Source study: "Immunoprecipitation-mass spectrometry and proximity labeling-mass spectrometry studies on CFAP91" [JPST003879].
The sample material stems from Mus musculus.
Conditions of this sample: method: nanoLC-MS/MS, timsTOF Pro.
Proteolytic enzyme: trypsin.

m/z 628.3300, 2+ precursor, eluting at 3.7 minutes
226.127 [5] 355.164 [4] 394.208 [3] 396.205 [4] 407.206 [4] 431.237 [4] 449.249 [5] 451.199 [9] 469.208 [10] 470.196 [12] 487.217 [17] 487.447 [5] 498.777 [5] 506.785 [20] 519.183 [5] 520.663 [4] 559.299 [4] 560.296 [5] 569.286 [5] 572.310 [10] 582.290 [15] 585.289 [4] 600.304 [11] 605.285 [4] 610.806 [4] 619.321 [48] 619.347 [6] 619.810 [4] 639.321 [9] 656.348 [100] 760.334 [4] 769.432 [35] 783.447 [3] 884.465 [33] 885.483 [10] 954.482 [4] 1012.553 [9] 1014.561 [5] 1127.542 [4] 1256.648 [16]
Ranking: {"ENKDLPQQQR": 0.99}
Elemental formula: C51H86N18O19
Calculated monoisotopic mass: 1254.6317 Da
Matched intensity: 74%
Backbone bonds with an ion: 6 of 9
Protein match: EF-hand calcium-binding domain-containing protein 5 (Efcab5, A0JP43)
Residues: 254-263
Taxon: Mus musculus
Residues whose order the peaks leave open: E1-N2, Q8-R10
Annotation:
355.164 → b3-NH3
431.237 → y3
469.208 → b4-H2O
470.196 → b4-NH3
487.217 → b4
506.785 → y8^2+
559.299 → y4
572.310 → a5
582.290 → b5-H2O
600.304 → b5
619.321 → parent-H2O^2+
619.810 → parent-NH3^2+
639.321 → y5-NH3
656.348 → y5
769.432 → y6
884.465 → y7
1012.553 → y8